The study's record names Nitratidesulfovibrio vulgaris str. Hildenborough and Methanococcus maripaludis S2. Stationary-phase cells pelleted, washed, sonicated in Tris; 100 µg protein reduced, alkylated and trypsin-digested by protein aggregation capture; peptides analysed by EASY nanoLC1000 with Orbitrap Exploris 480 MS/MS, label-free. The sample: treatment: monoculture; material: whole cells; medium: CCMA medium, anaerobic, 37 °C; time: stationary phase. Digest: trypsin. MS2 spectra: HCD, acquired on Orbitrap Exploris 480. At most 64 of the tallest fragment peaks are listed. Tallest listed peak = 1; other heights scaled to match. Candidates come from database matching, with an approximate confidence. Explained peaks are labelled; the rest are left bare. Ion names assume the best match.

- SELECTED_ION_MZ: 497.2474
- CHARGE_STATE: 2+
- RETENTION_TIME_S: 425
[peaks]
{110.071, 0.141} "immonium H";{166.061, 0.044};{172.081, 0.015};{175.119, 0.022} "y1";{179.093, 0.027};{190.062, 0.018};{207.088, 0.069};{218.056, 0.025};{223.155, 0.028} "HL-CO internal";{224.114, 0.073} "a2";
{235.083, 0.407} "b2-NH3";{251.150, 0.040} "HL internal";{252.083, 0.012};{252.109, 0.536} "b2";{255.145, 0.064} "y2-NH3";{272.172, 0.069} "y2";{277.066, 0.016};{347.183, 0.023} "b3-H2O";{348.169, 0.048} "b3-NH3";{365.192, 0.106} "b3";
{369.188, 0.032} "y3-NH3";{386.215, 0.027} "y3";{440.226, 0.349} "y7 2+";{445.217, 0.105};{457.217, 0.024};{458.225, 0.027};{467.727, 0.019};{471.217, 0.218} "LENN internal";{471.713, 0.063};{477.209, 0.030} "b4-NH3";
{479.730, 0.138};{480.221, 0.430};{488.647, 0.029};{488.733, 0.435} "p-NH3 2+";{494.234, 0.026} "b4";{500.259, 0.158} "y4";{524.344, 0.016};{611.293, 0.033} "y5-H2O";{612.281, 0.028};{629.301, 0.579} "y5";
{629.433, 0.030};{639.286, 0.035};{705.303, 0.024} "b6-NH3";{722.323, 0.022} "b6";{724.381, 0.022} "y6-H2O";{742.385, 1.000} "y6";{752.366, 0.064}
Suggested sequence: NHLENNPR (99%)
Mods: none
Backbone bonds with an ion: 7 of 7
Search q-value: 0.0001
Protein match: Small ribosomal subunit protein uS15 (rps15, Q6LWX5)
Position in protein: 100-107
Taxon: Methanococcus maripaludis